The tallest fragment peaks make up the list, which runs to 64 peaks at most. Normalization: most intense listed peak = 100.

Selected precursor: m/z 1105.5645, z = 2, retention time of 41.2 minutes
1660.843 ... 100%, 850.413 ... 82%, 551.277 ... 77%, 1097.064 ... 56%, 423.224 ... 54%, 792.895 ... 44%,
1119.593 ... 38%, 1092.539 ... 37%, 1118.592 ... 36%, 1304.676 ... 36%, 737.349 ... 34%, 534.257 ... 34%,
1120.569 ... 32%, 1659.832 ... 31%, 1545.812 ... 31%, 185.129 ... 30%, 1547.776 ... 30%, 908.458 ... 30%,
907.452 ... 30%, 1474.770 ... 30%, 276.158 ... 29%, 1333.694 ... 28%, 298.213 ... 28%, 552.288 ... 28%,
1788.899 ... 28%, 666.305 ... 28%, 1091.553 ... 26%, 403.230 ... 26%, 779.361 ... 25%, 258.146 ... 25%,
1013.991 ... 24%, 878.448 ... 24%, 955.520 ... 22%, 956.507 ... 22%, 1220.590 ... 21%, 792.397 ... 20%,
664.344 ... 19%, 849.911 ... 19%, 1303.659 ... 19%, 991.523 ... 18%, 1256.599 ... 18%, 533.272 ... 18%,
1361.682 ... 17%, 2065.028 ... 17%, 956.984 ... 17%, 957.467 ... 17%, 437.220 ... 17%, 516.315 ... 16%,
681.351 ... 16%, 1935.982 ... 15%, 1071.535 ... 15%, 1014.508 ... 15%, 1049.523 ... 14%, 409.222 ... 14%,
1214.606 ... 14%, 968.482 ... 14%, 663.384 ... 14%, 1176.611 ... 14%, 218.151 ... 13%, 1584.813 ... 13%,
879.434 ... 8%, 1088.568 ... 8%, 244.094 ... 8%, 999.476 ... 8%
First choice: IAIVDDRTAYGQGLADQFEK
Estimated confidence: 99%
Elemental formula: C97H152N26O33
Calculated monoisotopic mass: 2209.1015 Da
Mass error: +5.9 ppm
Explained intensity: 41%
Backbone bonds with an ion: 12 of 19
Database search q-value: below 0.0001
Precursor neutral mass: 2209.114 Da
Residues whose order the peaks leave open: I1-A2, V4-D5, R7-A9, G11-Q12, G13-L14, E19-K20
Fragment matches:
551.277: y(4)
1097.064: precursor-NH3++
423.224: y(3)
1119.593: b(10) isotope
1092.539: y(10)
1118.592: b(10)
737.349: y(6)
534.257: y(4)-NH3
1659.832: b(16)
185.129: b(2)
908.458: y(8) isotope
907.452: y(8)
276.158: y(2)
298.213: b(3)
666.305: y(5)
258.146: y(2)-H2O
955.520: b(9)
792.397: y(14)++
849.911: y(15)++
1303.659: b(12)
533.272: y(4)-H2O

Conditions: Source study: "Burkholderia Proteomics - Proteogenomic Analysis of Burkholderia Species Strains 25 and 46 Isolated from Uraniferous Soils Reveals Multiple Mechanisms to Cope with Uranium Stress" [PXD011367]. The specimen is from Burkholderia sp. H5.7(2011). Conditions of this sample: strain: SRS-46; genome: SAMN08567954; material: cells; treatment: untreated (no uranium); dose: 0 µM uranium; time: 1 day; medium: 4 M medium with 0.04% yeast extract. Protease for the digest: trypsin. The instrument was Q Exactive.